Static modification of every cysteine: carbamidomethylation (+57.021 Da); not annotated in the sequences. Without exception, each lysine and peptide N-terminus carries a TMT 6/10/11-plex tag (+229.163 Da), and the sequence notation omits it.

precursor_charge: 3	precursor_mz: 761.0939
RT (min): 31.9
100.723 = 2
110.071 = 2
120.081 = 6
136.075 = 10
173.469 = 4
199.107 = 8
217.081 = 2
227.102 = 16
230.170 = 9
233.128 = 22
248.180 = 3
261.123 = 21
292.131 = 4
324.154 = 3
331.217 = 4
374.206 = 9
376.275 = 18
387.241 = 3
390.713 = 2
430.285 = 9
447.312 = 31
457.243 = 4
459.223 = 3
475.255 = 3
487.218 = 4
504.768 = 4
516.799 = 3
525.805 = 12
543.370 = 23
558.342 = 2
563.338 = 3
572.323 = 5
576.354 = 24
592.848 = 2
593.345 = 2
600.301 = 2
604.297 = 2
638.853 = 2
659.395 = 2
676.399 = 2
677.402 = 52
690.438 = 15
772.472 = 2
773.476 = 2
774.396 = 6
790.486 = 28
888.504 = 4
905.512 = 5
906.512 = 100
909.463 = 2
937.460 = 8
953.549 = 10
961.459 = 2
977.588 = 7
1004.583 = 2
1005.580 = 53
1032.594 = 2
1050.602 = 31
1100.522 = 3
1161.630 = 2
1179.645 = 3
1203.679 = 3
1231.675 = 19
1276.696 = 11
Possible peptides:
* TVLFTDVPEPYLTEAK	firm
Modified residues: only the fixed ones
Chemical formula: C101[13C]8H171N19[15N]2O31
Monoisotopic mass: 2280.2659 Da
Intensity explained: 89%
Bonds covered: 14 of 15
Protein match: Putative phosphate metabolism protein (CTHT_0037950, G0S887)
Residues: 191-206
Organism: Chaetomium thermophilum
Observed mass: 2280.260 Da
Residues whose order the peaks leave open: T5-D6
Identified fragments:
ion	m/z
immonium F	120.081
immonium Y	136.075
int. PE-CO	199.107
int. TD	217.081
int. PE	227.102
intact tag	230.170
int. PY-CO	233.128
int. PY	261.123
int. PEP	324.154
b1	331.217
int. PYL	374.206
y1	376.275
b2	430.285
y2	447.312
int. PYLT	475.255
int. PEPY	487.218
y7-H2O++	516.799
y7++	525.805
b3	543.370
y3-H2O	558.342
y3	576.354
int. PEPYL	600.301
int. PYLTE	604.297
y9++	638.853
y4-H2O	659.395
y4	677.402
b4	690.438
y5-H2O	772.472
b5-H2O	773.476
y5	790.486
b6-H2O	888.504
b6	906.512
y6	953.549
a7	977.588
b7	1005.580
y7-H2O	1032.594
y7	1050.602
y8-H2O	1161.630
y8	1179.645
a9	1203.679
b9	1231.675
y9	1276.696

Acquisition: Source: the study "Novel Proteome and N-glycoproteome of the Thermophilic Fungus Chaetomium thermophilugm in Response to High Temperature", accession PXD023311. Organism of origin: Thermochaetoides thermophila. Sample details: strain: CGMCC 3.17990; material: mycelium; medium: CCM medium; time: 3 days growth; temperature: 30, 50 and 55 °C mixed in one TMT set; fraction: 1. The digest was prepared with trypsin. Note that the data were acquired on Q Exactive Plus with HCD fragmentation.